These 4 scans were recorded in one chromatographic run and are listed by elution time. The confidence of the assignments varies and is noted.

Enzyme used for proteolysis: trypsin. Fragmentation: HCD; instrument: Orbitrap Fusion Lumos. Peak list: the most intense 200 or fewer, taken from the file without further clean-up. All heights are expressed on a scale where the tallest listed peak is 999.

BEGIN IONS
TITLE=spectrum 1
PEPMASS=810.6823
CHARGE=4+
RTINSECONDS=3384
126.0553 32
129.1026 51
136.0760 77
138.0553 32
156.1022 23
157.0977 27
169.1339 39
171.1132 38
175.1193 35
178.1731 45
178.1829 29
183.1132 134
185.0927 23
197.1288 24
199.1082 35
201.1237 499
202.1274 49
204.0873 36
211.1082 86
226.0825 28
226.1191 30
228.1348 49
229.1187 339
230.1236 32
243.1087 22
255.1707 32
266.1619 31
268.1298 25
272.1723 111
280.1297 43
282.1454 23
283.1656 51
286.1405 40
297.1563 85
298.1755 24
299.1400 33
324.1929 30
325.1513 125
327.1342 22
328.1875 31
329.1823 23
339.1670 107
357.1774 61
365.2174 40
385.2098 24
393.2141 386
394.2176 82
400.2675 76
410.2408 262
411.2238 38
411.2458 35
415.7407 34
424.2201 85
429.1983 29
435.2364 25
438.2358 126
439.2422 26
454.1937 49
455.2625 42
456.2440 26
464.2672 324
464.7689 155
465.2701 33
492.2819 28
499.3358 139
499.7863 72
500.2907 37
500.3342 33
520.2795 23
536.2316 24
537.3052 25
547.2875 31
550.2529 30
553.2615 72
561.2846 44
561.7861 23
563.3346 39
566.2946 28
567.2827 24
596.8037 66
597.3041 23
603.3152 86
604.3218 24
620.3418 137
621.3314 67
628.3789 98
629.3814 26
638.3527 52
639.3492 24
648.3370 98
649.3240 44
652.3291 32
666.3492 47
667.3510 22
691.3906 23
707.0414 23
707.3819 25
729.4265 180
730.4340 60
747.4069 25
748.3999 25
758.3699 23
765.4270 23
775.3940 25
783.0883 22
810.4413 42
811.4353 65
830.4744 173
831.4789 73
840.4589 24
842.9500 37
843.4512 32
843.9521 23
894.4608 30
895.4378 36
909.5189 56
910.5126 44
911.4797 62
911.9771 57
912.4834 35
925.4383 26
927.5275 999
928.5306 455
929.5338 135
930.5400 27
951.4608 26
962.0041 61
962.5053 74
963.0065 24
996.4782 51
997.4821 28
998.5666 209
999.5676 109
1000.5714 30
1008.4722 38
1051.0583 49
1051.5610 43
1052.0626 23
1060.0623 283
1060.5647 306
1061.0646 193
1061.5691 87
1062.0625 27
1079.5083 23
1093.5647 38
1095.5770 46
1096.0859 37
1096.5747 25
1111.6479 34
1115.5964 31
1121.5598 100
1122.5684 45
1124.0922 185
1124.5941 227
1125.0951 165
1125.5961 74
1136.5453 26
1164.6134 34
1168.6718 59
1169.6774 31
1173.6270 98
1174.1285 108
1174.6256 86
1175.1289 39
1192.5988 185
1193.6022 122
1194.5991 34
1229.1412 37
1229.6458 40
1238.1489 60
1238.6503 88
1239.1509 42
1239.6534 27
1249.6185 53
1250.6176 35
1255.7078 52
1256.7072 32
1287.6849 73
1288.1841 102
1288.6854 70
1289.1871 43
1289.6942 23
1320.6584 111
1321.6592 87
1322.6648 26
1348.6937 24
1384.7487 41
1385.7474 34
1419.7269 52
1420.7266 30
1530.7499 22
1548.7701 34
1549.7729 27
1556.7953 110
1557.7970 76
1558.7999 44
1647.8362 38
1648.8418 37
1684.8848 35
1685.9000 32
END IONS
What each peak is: 175.1193: y1 +R, 272.1723: y2 +P, 400.2675: y3 +K, 499.3358: y4 +V, 628.3789: y5 +E, 729.4265: y6 +T, 365.2174: y6++, 830.4744: y7 +T, 415.7407: y7++, 927.5275: y8 +P, 464.2672: y8++, 998.5666: y9 +A, 499.7863: y9++, 1111.6479: y10 +L, 1168.6718: y11 +G, 1255.7078: y12 +S, 1384.7487: y13 +E, 1556.7953: y15 +GD, 1684.8848: y16 +K, 842.9500: y16++, 911.4797: y17++ +H, 962.0041: y18++ +T, 1060.0623: y20++ +PV, 707.0414: y20+++, 1095.5770: y21++ +A, 1124.0922: y22++ +G, 1173.6270: y23++ +V, 1238.1489: y24++ +E, 1287.6849: y25++ +V, 229.1187: b2 +EV, 456.2440: b4 +IN, 567.2827: b5 +Q[Ammonia-loss], 666.3492: b6 +V, 894.4608: b8 +VE, 909.5189: y8-H2O, 455.2625: y8-H2O++, 1051.0583: y20-H2O++, 1164.6134: y23-H2O++, 1229.1412: y24-H2O++, 211.1082: b2-H2O, 324.1929: b3-H2O, 438.2358: b4-H2O, 550.2529: b5-NH3, 648.3370: b6-H2O, 649.3240: b6-NH3, 747.4069: b7-H2O, 201.1237: a2, 638.3527: a6, 129.1026: int(VG-CO), 157.0977: int(VG), 169.1339: int(PV-CO), 171.1132: int(GL), 197.1288: int(PV), 199.1082: int(PT), 226.0825: int(NQ[Ammonia-loss]), 226.1191: int(GAP), 228.1348: int(IN), 266.1619: int(HK), 268.1298: int(EVG-H2O), 286.1405: int(EVG), 298.1755: int(PVT), 325.1513: int(NQ[Ammonia-loss]V), 328.1875: int(VVE), 329.1823: int(SGLA), 339.1670: int(INQ[Ammonia-loss]), 357.1774: int(EVGA), 385.2098: int(VEVG), 424.2201: int(NQ[Ammonia-loss]VV), 429.1983: int(PTTE), 435.2364: int(PVTH), 563.3346: int(PVTHK), 202.1274: a2 isotope, 230.1236: b2 isotope, 439.2422: b4-H2O isotope, 464.7689: y8++ isotope, 465.2701: y8++ 2nd isotope, 500.2907: y9++ isotope, 500.3342: y4 isotope, 629.3814: y5 isotope, 667.3510: b6 isotope, 707.3819: y20+++ isotope, 730.4340: y6 isotope, 831.4789: y7 isotope, 843.4512: y16++ isotope, 843.9521: y16++ 2nd isotope, 911.9771: y17++ isotope, 912.4834: y17++ 2nd isotope, 928.5306: y8 isotope, 929.5338: y8 2nd isotope, 930.5400: y8 3rd isotope, 962.5053: y18++ isotope, 963.0065: y18++ 2nd isotope, 999.5676: y9 isotope, 1000.5714: y9 2nd isotope, 1051.5610: y20-H2O++ isotope, 1052.0626: y20-H2O++ 2nd isotope, 1060.5647: y20++ isotope, 1061.0646: y20++ 2nd isotope, 1061.5691: y20++ 3rd isotope, 1096.0859: y21++ isotope, 1124.5941: y22++ isotope, 1125.0951: y22++ 2nd isotope, 1125.5961: y22++ 3rd isotope, 1169.6774: y11 isotope, 1174.1285: y23++ isotope, 1174.6256: y23++ 2nd isotope, 1175.1289: y23++ 3rd isotope, 1229.6458: y24-H2O++ isotope, 1238.6503: y24++ isotope, 1239.1509: y24++ 2nd isotope, 1239.6534: y24++ 3rd isotope, 1256.7072: y12 isotope, 1288.1841: y25++ isotope, 1288.6854: y25++ 2nd isotope, 1289.1871: y25++ 3rd isotope, 1385.7474: y13 isotope, 1557.7970: y15 isotope, 1558.7999: y15 2nd isotope, 1685.9000: y16 isotope
Plausible peptides:
1) EVINQ[Ammonia-loss]VVEVGAPVTHKGDESGLAPTTEVKPR (confidence 0.65)
2) EVIN[Ammonia-loss]QVVEVGAPVTHKGDESGLAPTTEVKPR (confidence 0.05)

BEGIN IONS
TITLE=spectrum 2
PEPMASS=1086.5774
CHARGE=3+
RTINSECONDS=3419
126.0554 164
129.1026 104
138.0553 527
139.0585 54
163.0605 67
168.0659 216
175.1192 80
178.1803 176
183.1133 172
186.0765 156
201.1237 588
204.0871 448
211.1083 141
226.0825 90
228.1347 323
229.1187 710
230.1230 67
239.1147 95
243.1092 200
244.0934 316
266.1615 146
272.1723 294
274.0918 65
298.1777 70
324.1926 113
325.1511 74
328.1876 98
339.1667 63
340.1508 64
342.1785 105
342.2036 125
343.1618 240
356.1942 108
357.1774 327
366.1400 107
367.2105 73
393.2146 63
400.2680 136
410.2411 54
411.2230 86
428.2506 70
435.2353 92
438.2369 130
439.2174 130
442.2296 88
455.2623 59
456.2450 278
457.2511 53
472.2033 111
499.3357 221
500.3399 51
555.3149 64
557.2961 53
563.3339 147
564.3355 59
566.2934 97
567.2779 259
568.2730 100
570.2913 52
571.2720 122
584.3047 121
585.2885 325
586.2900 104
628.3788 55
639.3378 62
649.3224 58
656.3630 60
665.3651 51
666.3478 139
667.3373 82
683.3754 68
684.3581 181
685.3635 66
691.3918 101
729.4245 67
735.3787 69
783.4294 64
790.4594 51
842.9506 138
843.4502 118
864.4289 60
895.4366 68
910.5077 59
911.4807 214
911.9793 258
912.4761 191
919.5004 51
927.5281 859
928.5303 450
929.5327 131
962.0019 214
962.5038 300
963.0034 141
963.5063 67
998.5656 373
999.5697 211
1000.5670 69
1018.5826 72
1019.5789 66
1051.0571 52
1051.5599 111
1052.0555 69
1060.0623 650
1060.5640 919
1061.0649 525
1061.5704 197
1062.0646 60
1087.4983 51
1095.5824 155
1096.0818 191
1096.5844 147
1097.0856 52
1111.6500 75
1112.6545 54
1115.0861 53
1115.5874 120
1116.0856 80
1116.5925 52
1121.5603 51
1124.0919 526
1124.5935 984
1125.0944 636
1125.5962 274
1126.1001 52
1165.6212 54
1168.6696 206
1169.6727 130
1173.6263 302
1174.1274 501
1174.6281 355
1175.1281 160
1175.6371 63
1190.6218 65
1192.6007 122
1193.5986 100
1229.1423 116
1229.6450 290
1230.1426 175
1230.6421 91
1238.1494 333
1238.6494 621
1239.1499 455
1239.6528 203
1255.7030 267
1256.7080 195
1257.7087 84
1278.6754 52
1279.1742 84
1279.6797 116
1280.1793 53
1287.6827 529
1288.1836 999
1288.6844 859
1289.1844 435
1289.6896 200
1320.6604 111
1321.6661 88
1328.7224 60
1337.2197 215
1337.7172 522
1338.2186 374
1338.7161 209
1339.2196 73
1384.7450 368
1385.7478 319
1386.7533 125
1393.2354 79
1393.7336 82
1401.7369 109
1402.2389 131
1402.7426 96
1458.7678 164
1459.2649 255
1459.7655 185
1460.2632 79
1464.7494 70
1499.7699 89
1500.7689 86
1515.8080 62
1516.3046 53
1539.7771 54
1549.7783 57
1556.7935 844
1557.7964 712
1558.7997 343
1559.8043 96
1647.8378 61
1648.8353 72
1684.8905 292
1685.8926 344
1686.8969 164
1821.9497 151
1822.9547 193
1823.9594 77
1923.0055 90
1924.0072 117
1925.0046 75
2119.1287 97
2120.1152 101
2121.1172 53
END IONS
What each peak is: 175.1192: y1 +R, 272.1723: y2 +P, 400.2680: y3 +K, 499.3357: y4 +V, 628.3788: y5 +E, 729.4245: y6 +T, 927.5281: y8 +PT, 998.5656: y9 +A, 1111.6500: y10 +L, 1168.6696: y11 +G, 1255.7030: y12 +S, 1384.7450: y13 +E, 1499.7699: y14 +D, 1556.7935: y15 +G, 1684.8905: y16 +K, 842.9506: y16++, 1821.9497: y17 +H, 911.4807: y17++, 1923.0055: y18 +T, 962.0019: y18++, 2119.1287: y20 +PV, 1060.0623: y20++, 1095.5824: y21++ +A, 1124.0919: y22++ +G, 1173.6263: y23++ +V, 1238.1494: y24++ +E, 1287.6827: y25++ +V, 1337.2197: y26++ +V, 1401.7369: y27++ +Q[Deamidated], 1458.7678: y28++ +N, 229.1187: b2 +EV, 342.2036: b3 +I, 456.2450: b4 +N, 585.2885: b5 +Q[Deamidated], 684.3581: b6 +V, 783.4294: b7 +V, 910.5077: y8-NH3, 455.2623: y8-H2O++, 1539.7771: y15-NH3, 1051.0571: y20-H2O++, 1115.0861: y22-H2O++, 1115.5874: y22-NH3++, 1229.1423: y24-H2O++, 1229.6450: y24-NH3++, 1278.6754: y25-H2O++, 1393.2354: y27-NH3++, 211.1083: b2-H2O, 324.1926: b3-H2O, 438.2369: b4-H2O, 439.2174: b4-NH3, 567.2779: b5-H2O, 666.3478: b6-H2O, 667.3373: b6-NH3, 895.4366: b8-NH3, 201.1237: a2, 428.2506: a4, 557.2961: a5, 656.3630: a6, 228.1347: int(IN), 239.1147: int(TH), 244.0934: int(NQ[Deamidated]), 266.1615: int(HK), 298.1777: int(PVT), 328.1876: int(Q[Deamidated]VV), 343.1618: int(NQ[Deamidated]V), 357.1774: int(INQ[Deamidated]), 367.2105: int(THK), 435.2353: int(PVTH), 442.2296: int(NQ[Deamidated]VV), 563.3339: int(PVTHK), 230.1230: b2 isotope, 457.2511: b4 isotope, 500.3399: y4 isotope, 564.3355: int(PVTHK) isotope, 586.2900: b5 isotope, 685.3635: b6 isotope, 843.4502: y16++ isotope, 911.9793: y17++ isotope, 912.4761: y17++ 2nd isotope, 928.5303: y8 isotope, 929.5327: y8 2nd isotope, 962.5038: y18++ isotope, 963.0034: y18++ 2nd isotope, 963.5063: y18++ 3rd isotope, 999.5697: y9 isotope, 1000.5670: y9 2nd isotope, 1051.5599: y20-H2O++ isotope, 1052.0555: y20-H2O++ 2nd isotope, 1060.5640: y20++ isotope, 1061.0649: y20++ 2nd isotope, 1061.5704: y20++ 3rd isotope, 1096.0818: y21++ isotope, 1096.5844: y21++ 2nd isotope, 1097.0856: y21++ 3rd isotope, 1112.6545: y10 isotope, 1116.0856: y22-NH3++ isotope, 1116.5925: y22-NH3++ 2nd isotope, 1124.5935: y22++ isotope, 1125.0944: y22++ 2nd isotope, 1125.5962: y22++ 3rd isotope, 1169.6727: y11 isotope, 1174.1274: y23++ isotope, 1174.6281: y23++ 2nd isotope, 1175.1281: y23++ 3rd isotope, 1230.1426: y24-NH3++ isotope, 1230.6421: y24-NH3++ 2nd isotope, 1238.6494: y24++ isotope, 1239.1499: y24++ 2nd isotope, 1239.6528: y24++ 3rd isotope, 1256.7080: y12 isotope, 1257.7087: y12 2nd isotope, 1279.1742: y25-H2O++ isotope, 1279.6797: y25-H2O++ 2nd isotope, 1280.1793: y25-H2O++ 3rd isotope, 1288.1836: y25++ isotope, 1288.6844: y25++ 2nd isotope, 1289.1844: y25++ 3rd isotope, 1337.7172: y26++ isotope, 1338.2186: y26++ 2nd isotope, 1338.7161: y26++ 3rd isotope, 1385.7478: y13 isotope, 1386.7533: y13 2nd isotope, 1393.7336: y27-NH3++ isotope, 1402.2389: y27++ isotope, 1402.7426: y27++ 2nd isotope, 1459.2649: y28++ isotope, 1459.7655: y28++ 2nd isotope, 1460.2632: y28++ 3rd isotope, 1500.7689: y14 isotope, 1557.7964: y15 isotope, 1558.7997: y15 2nd isotope, 1559.8043: y15 3rd isotope, 1685.8926: y16 isotope, 1686.8969: y16 2nd isotope, 1822.9547: y17 isotope, 1823.9594: y17 2nd isotope, 1924.0072: y18 isotope, 1925.0046: y18 2nd isotope, 2120.1152: y20 isotope, 2121.1172: y20 2nd isotope
Plausible peptides:
1) EVINQ[Deamidated]VVEVGAPVTHKGDESGLAPTTEVKPR (confidence 0.90)
Mods: deamidation on Q5 | Bonds covered: 27 of 30 | Residues whose order the peaks leave open: E1-V2, P12-V13, P24-T25

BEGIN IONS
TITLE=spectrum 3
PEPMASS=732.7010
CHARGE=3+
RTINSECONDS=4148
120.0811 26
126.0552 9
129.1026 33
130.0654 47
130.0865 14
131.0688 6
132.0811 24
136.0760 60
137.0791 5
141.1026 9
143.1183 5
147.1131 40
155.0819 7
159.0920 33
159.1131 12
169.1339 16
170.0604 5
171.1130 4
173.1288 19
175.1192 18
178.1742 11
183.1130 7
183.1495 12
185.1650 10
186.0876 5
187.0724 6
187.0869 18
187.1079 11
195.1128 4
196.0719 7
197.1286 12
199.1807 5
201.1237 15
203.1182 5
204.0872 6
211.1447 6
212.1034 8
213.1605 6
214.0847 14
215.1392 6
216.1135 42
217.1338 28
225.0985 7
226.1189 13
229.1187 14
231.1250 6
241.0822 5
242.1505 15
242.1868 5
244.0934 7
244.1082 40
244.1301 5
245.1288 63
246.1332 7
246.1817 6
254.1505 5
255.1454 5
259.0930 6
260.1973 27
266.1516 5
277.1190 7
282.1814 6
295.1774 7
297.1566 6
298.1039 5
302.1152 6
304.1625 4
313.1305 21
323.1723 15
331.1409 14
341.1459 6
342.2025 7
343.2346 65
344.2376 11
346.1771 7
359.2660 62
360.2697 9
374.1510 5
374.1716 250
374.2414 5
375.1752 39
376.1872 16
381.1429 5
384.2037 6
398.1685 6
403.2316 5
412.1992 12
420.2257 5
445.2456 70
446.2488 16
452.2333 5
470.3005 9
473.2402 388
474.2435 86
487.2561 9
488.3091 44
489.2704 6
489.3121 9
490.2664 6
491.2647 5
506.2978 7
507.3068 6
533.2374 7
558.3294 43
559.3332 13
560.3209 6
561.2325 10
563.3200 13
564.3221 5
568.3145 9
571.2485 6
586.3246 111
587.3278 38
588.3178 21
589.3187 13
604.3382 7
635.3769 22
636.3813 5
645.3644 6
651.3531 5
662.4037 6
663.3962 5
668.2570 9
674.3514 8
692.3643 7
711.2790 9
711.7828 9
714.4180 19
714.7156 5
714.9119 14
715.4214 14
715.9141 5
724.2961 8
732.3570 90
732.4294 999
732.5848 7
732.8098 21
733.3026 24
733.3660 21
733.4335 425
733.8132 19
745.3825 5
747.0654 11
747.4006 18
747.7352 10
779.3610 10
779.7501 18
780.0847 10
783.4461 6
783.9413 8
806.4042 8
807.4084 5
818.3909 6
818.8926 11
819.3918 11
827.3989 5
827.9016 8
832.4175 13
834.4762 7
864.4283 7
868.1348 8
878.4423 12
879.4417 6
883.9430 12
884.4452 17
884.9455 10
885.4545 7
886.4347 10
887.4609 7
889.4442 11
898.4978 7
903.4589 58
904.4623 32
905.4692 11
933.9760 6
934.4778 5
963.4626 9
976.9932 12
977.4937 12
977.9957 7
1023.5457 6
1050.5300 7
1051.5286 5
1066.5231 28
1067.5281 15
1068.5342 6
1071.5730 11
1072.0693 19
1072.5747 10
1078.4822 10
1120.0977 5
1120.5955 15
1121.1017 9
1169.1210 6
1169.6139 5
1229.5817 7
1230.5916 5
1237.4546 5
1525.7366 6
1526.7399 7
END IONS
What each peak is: 147.1131: y1 +K, 246.1817: y2 +V, 343.2346: y3 +P, 506.2978: y4 +Y, 563.3200: y5 +G, 692.3643: y6 +E, 806.4042: y7 +N, 903.4589: y8 +P, 452.2333: y8++, 1066.5231: y9 +Y, 1229.5817: y10 +Y, 1525.7366: y13 +AD[Dehydrated]K, 827.3989: y14++ +Q, 883.9430: y15++ +L, 976.9932: y17++ +SV, 244.1082: b2 +GW, 331.1409: b3 +S, 129.1026: y1-H2O, 130.0865: y1-NH3, 489.2704: y4-NH3, 674.3514: y6-H2O, 886.4347: y8-NH3, 818.3909: y14-H2O++, 818.8926: y14-NH3++, 313.1305: b3-H2O, 412.1992: b4-H2O, 216.1135: a2, 297.1566: int(AD[Dehydrated]K), 341.1459: int(PNE), 398.1685: int(PNEG), 561.2325: int(PNEGY), 136.0760: immonium Y, 159.0920: immonium W, 137.0791: immonium Y isotope, 344.2376: y3 isotope, 564.3221: y5 isotope, 807.4084: y7 isotope, 819.3918: y14-NH3++ isotope, 827.9016: y14++ isotope, 884.4452: y15++ isotope, 884.9455: y15++ 2nd isotope, 885.4545: y15++ 3rd isotope, 904.4623: y8 isotope, 905.4692: y8 2nd isotope, 977.4937: y17++ isotope, 977.9957: y17++ 2nd isotope, 1067.5281: y9 isotope, 1068.5342: y9 2nd isotope, 1230.5916: y10 isotope, 1526.7399: y13 isotope
Plausible peptides:
1) GWSVLQAD[Dehydrated]KYYPNEGYPVK (confidence 0.85)
Mods: dehydration on D8 | Bonds covered: 15 of 18 | Residues whose order the peaks leave open: G1-W2, A7-K9

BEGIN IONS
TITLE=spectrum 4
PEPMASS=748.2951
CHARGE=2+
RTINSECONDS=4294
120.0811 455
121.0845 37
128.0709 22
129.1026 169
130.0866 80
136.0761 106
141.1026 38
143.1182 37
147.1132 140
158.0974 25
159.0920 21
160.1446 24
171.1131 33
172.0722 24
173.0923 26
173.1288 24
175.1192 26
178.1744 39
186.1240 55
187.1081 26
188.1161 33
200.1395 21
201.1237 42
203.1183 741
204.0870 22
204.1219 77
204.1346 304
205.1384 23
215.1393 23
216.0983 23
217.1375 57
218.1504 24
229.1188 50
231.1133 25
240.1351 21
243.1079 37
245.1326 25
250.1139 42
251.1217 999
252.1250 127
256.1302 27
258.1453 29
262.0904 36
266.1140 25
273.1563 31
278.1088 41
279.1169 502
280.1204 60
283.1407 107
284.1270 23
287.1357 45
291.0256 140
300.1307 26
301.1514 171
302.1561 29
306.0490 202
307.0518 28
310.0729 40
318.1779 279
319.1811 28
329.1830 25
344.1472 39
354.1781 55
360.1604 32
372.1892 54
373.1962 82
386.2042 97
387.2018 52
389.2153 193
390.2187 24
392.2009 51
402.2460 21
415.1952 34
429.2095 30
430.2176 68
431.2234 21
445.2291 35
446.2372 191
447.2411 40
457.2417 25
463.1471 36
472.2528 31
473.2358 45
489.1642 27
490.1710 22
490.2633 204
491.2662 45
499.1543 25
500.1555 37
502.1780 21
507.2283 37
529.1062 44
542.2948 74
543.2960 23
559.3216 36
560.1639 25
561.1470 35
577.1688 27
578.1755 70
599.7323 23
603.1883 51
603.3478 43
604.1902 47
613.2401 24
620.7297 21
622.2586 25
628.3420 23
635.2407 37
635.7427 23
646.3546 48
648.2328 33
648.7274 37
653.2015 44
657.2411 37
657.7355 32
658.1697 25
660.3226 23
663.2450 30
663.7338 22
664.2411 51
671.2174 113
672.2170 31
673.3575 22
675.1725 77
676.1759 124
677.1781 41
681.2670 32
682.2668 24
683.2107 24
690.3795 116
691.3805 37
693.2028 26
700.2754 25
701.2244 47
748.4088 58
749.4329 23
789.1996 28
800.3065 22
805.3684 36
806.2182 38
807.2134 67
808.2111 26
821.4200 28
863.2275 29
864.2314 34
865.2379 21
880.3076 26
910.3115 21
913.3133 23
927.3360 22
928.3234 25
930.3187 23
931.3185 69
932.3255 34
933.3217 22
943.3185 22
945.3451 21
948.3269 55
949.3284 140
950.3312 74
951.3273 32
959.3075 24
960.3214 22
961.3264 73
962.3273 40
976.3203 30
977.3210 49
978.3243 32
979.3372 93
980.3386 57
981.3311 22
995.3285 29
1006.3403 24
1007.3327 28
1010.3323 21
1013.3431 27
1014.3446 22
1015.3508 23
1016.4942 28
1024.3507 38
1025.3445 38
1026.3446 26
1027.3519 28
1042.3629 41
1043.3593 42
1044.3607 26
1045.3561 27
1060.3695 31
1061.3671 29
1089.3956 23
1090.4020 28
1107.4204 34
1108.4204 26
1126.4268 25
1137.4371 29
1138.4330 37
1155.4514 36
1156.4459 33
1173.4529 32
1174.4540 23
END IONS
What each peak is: 147.1132: y1 +K, 204.1346: y2 +G, 318.1779: y3 +N, 389.2153: y4 +A, 490.2633: y5 +T, 603.3478: y6 +I, 690.3795: y7 +S, 821.4200: y8 +M, 279.1169: b2 +FM, 392.2009: b3 +L, 507.2283: b4 +D, 675.1725: b5 +D[Cation:Fe], 129.1026: y1-H2O, 130.0866: y1-NH3, 186.1240: y2-H2O, 187.1081: y2-NH3, 301.1514: y3-NH3, 372.1892: y4-NH3, 472.2528: y5-H2O, 473.2358: y5-NH3, 673.3575: y7-NH3, 251.1217: a2, 172.0722: int(NG), 173.0923: int(TA), 173.1288: int(SI-CO), 201.1237: int(SI), 215.1393: int(IT), 217.1375: int(ML-CO), 229.1188: int(LD), 243.1079: int(ANG), 245.1326: int(ML), 287.1357: int(TAN), 360.1604: int(MLD), 120.0811: immonium F, 121.0845: immonium F isotope, 205.1384: y2 isotope, 252.1250: a2 isotope, 280.1204: b2 isotope, 302.1561: y3-NH3 isotope, 319.1811: y3 isotope, 390.2187: y4 isotope, 491.2662: y5 isotope, 691.3805: y7 isotope
Plausible peptides:
1) FMLDDMSITANGK, carrying an iron(III) ion in place of three protons (+52.911 Da) at an undetermined site (confidence 0.90)